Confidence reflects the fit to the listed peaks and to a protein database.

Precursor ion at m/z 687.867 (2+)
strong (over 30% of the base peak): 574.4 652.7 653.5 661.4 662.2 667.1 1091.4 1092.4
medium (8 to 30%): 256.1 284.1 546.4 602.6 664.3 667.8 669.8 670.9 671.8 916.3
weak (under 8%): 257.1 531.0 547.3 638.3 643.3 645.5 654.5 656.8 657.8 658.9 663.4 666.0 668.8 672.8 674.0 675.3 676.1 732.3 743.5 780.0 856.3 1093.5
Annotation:
| m/z | ion |
|---|---|
| 661.4 | y5 |
| 732.3 | y6 |
| 1091.4 | y9 |
| 546.4 | y9^2 |
| 602.6 | y10^2 |
| 284.1 | b2 |
| 256.1 | a2 |
| 1092.4 | y9 13C |
Rank 1: (cam)-LLPYVAEDELR 0.35
Neutral mass: 1373.719 Da

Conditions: The enzyme used for digestion was trypsin. How were the ions fragmented? By CID. Fragment tolerance: 0.5 m/z.